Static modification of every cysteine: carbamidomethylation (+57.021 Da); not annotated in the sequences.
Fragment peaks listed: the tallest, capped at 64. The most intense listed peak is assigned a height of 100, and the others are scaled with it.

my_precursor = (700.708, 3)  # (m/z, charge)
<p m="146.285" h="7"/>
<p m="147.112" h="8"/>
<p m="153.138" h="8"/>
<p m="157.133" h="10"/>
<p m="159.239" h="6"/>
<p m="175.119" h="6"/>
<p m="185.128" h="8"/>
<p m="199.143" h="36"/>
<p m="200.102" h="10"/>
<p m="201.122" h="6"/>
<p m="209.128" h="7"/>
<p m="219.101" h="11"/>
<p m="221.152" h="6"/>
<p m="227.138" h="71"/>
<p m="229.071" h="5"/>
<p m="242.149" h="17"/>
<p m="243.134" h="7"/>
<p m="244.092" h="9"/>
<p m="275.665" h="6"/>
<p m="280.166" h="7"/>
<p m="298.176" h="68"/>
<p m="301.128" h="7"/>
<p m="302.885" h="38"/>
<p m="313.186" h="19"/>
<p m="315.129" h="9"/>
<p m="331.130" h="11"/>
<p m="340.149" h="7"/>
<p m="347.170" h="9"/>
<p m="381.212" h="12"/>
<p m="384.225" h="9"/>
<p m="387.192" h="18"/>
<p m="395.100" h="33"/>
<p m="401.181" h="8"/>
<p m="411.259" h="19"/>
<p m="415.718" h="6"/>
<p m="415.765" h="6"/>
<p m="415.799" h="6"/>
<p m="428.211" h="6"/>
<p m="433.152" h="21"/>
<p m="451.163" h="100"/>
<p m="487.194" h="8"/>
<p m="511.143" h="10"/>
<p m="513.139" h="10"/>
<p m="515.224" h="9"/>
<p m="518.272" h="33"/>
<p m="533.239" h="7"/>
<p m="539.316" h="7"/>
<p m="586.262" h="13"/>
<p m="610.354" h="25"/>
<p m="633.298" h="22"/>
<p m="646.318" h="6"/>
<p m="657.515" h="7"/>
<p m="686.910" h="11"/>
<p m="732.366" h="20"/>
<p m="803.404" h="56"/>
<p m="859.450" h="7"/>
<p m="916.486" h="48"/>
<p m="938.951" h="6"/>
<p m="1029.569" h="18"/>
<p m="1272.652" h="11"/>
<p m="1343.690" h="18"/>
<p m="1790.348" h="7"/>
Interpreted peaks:
- y1, 147.112
- int(AL-CO), 157.133
- int(AL), 185.128
- a2, 199.143
- int(QA), 200.102
- y2-NH3, 201.122
- b2-H2O, 209.128
- b2, 227.138
- int(LQ), 242.149
- int(DQ), 244.092
- b3-H2O, 280.166
- b3, 298.176
- int(HY), 301.128
- int(ALQ), 313.186
- int(ADQ), 315.129
- int(QAF), 347.170
- y3, 381.212
- int(AALQ), 384.225
- b4, 411.259
- int(ADQL), 428.211
- int(DHYA), 487.194
- int(VDHY), 515.224
- y4, 518.272
- b5, 539.316
- b6, 610.354
- y5, 633.298
- y6, 732.366
- y7, 803.404
- y8, 916.486
- y9, 1029.569
- y11, 1272.652
- y12, 1343.690
Peptide call: (+42.01)-IAALQAFADQLIAVDHYAK
ID confidence: highly likely, 85%
Other possibilities: something else [less likely, 15%]
PTMs: acetylation on the N-terminus
Theoretical neutral mass: 2099.1051 Da
Share of listed intensity explained: 61%
Source protein: Spectrin alpha chain, non-erythrocytic 1 (Sptan1, P16546)
Residues: 1501-1519
Organism: Mus musculus
Order taken from the database: I1-A2, D9-Q10, Y17-A18

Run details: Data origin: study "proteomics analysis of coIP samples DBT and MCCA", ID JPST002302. The sample was obtained from Mus musculus. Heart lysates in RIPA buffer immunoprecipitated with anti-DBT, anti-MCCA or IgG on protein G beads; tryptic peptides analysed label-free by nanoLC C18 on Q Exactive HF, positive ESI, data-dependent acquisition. Conditions of this sample: genotype: wild type; treatment: anti-MCCA antibody pull-down. Protease used: trypsin. The spectra were recorded with HCD fragmentation.